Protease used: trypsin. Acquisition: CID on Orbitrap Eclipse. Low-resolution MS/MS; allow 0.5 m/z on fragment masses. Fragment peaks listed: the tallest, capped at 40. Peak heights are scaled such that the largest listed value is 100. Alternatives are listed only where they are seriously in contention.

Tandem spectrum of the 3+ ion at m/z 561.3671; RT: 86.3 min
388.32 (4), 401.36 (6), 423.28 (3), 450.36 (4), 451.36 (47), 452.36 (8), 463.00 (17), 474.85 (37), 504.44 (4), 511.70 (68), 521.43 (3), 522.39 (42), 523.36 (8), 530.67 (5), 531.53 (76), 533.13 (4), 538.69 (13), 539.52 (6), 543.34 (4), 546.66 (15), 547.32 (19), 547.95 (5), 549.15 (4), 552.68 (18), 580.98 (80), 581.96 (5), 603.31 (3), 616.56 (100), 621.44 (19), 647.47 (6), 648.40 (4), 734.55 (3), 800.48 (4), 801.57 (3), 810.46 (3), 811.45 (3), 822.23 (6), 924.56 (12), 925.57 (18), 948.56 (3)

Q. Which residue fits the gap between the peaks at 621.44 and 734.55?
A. The observed gap, 113.11, agrees with the residue mass of leucine or isoleucine (L/I), 113.08.

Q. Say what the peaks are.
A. y1 = 451.36; y2 = 522.39; y3 = 621.44; y4 = 734.55; b5(2+) = 401.36; b6 = 948.56; b6(2+) = 474.85; b7(2+) = 531.53; b8(2+) = 580.98; b9(2+) = 616.56; y2-18 = 504.44; y7-17(2+) or a3 = 546.66; y1 13C = 452.36; y2 13C = 523.36

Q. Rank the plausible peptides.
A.
1. (tmtpro)-AVVNIFLVAK(tmtpro): confident, 99%

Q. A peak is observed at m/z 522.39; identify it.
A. It is y2 at m/z 522.39: the last 2 residues (AK), charge 1+.

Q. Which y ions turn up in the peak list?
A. y1, y2, y3 and y4.

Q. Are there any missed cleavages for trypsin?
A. There are none.

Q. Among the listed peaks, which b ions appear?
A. b5, b6, b7, b8 and b9.